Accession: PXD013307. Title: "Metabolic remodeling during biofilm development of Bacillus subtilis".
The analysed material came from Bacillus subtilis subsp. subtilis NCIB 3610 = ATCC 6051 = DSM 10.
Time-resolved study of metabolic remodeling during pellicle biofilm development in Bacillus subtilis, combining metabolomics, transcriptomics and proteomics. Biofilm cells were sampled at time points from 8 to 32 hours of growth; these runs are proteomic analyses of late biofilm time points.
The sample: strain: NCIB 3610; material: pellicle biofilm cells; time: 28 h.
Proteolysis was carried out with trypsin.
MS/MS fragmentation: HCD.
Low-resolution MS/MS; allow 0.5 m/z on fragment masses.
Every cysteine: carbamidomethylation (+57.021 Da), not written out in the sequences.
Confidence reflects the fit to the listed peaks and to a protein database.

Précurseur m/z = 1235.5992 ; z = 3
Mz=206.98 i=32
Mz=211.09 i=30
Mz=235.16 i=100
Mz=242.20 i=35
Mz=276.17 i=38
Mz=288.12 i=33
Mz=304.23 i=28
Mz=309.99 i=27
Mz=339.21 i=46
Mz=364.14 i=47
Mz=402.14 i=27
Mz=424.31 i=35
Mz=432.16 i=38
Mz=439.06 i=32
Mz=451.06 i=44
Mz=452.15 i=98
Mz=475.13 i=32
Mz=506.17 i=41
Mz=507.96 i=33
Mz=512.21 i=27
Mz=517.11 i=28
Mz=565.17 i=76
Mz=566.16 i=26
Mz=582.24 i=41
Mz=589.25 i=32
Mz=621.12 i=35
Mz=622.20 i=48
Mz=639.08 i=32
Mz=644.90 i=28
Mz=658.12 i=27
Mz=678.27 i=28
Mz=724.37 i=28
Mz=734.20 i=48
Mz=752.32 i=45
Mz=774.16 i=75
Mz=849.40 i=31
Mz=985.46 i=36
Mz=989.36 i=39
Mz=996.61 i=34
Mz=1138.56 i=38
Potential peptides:
1) YAESMGLPIAGIIINGISDSPDEDEKTNPEMIER | probable, 90%
Modifications: none
Calculated mass: 3703.7597 Da
Precursor mass error: +4.3 ppm
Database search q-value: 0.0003
Source protein: ATP-dependent dethiobiotin synthetase BioD (bioD, P53558)
Residues: 158-191
Neutral mass: 3703.776 Da
Peak identities: 206.98 [a2] | 235.16 [b2] | 304.23 [y2] | 339.21 [y5++] | 364.14 [b3] | 451.06 [b4] | 517.11 [b10++] | 582.24 [b5] | 639.08 [b6] | 724.37 [a7] | 752.32 [b7] | 774.16 [y6] | 849.40 [b8] | 985.46 [y27+++] | 989.36 [y8] | 996.61 [y17++] | 1138.56 [y20++]